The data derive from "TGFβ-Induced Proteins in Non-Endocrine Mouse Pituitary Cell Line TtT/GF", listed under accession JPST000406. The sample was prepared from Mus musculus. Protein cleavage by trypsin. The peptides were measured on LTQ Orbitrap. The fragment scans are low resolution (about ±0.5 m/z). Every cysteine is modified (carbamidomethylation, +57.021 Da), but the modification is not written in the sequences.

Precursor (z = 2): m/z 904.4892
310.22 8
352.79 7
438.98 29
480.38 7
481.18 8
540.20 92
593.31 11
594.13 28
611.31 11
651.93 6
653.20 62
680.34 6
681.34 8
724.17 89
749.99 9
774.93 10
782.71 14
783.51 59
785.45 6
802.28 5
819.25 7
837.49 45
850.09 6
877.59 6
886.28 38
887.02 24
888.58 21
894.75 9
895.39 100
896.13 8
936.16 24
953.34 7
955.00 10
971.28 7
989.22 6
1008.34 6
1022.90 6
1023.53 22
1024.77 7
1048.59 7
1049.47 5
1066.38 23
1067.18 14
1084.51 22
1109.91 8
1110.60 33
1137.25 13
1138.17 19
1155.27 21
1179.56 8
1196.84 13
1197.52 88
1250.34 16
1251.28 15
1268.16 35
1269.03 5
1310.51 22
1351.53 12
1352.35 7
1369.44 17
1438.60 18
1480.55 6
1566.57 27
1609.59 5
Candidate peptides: {"QLQQLSSWLALTEER(+6)": "99%"}
Formula: C73[13C]6H128N22O26
Calculated mass: 1806.9571 Da
Mass error: +3.7 ppm
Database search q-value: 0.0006
Protein's organism: Mus musculus
Precursor neutral mass: 1806.964 Da
Order taken from the database: Q1-L2, E14-R15
What each peak is: 310.22 = y2; 438.98 = y3; 481.18 = b4-17; 540.20 = y4; 593.31 = b5-18; 594.13 = b5-17; 611.31 = b5; 653.20 = y5; 680.34 = b6-18; 681.34 = b6-17; 724.17 = y6; 774.93 = y13-18^2; 783.51 = y13^2; 785.45 = b7; 819.25 = y7-18; 837.49 = y7; 895.39 = p-18^2; 896.13 = p-17^2; 953.34 = b8-18; 971.28 = b8; 1023.53 = y8; 1066.38 = b9-18; 1067.18 = b9-18+i; 1084.51 = b9; 1110.60 = y9; 1155.27 = b10; 1179.56 = y10-18; 1197.52 = y10; 1250.34 = b11-18; 1251.28 = b11-18+i; 1310.51 = y11; 1351.53 = b12-18; 1352.35 = b12-18+i; 1369.44 = b12; 1438.60 = y12; 1480.55 = b13-18; 1566.57 = y13; 1609.59 = b14-18